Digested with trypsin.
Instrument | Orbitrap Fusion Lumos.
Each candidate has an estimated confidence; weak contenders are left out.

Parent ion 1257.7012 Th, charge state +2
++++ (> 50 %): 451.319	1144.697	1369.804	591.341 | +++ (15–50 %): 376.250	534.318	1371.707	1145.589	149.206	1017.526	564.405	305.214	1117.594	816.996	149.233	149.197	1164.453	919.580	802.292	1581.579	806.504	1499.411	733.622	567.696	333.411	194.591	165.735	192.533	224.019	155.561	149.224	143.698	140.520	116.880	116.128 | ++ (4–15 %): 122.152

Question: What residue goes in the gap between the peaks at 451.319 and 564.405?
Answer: With a residue mass of 113.084, leucine or isoleucine (L/I) matches the gap of 113.086.

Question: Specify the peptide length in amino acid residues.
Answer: 20 residues long.

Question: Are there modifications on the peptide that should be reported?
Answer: Yes - a TMTpro tag on the N-terminus and a TMTpro tag on K20.

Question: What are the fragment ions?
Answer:
* 305.214 = tag ion
* 376.250 = b1
* 451.319 = y1
* 534.318 = b3
* 564.405 = y2
* 591.341 = b4
* 806.504 = y4
* 919.580 = y5
* 1017.526 = b10
* 1117.594 = a11
* 1144.697 = y7
* 1145.589 = b11
* 1369.804 = y9

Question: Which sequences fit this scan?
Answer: (+304.21)-ASAGPGGGGTQPQPQLNQLK(+304.21)
ID confidence: 0.99

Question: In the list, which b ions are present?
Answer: b1, b3, b4, b10 and b11.

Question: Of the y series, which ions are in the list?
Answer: y1, y2, y4, y5, y7 and y9.

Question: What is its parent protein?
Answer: Probable ATP-dependent RNA helicase DDX6 (Ddx6, P54823), residues 27 to 46.